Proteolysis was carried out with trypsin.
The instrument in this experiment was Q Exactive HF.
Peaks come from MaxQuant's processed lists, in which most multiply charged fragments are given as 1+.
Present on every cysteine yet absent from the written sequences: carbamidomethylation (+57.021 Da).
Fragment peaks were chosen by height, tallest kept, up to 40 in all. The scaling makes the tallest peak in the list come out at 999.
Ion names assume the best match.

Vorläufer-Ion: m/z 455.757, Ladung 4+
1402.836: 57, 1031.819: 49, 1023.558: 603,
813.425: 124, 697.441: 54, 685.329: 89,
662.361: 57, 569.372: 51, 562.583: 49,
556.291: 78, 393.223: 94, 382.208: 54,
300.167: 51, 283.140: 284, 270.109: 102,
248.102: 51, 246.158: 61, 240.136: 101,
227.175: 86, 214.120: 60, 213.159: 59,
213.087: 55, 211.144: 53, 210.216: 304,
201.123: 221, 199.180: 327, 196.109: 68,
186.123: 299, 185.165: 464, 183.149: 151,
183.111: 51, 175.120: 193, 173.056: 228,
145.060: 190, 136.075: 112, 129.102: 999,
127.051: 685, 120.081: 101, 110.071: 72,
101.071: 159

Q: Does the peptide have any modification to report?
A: No, nothing to report.

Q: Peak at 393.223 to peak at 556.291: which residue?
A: Gap 163.068: tyrosine (Y), residue mass 163.063.

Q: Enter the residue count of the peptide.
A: 16 amino acid residues.

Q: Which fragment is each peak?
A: 175.120 = y1+, 246.158 = y2+, 393.223 = y3+, 556.291 = y4+, 685.329 = y5+, 813.425 = y6+, 1023.558 = y8+, 173.056 = b2+, 145.060 = a2+, 300.167 = internal-NGK, 120.081 = Imm-F, 136.075 = Imm-Y

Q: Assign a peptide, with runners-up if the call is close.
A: GDIIVNGKPIKEYFAR, 99%

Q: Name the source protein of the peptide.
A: Small ribosomal subunit protein uS9 (rpsI, Q0KED8), residues 26 to 41.

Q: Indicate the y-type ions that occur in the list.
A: y1, y2, y3, y4, y5, y6 and y8.

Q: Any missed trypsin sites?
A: missed=1; after K11.

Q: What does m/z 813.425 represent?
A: The m/z 813.425 peak is y6+, meaning the last 6 residues (KEYFAR), charge 1+.